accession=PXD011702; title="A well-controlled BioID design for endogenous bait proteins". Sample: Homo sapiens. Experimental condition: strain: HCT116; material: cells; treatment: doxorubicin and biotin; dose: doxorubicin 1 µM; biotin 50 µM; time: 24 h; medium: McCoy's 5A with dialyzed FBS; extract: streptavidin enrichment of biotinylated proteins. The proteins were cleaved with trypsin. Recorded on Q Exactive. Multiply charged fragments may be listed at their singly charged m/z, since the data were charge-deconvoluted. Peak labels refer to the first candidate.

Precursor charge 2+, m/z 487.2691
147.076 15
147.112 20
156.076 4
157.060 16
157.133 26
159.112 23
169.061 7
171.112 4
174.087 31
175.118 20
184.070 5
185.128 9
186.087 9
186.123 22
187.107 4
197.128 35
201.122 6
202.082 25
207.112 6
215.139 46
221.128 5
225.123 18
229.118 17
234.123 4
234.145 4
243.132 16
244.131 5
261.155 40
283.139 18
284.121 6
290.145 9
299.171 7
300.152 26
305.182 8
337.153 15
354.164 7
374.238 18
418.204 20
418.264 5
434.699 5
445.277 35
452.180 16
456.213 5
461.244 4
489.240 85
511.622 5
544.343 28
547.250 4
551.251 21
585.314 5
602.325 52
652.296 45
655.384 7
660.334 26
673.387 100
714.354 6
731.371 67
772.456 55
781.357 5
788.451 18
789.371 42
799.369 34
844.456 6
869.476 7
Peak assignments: 147.112 y(1), 261.155 y(2), 374.238 y(3), 445.277 y(4), 544.343 y(5), 673.387 y(6), 772.456 y(7), 202.082 b(2), 244.131 y(2)-NH3, 184.070 b(2)-H2O, 283.139 b(3)-H2O, 284.121 b(3)-NH3, 174.087 a(2), 299.171 int ALN
Proposed peptides:
  NSVEVALNK (0.99)
Calculated monoisotopic mass: 972.5240 Da
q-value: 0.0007
Protein: Tyrosine--tRNA ligase, cytoplasmic (YARS1, P54577)
Species: Homo sapiens
Residues the ladder does not order: N1-S2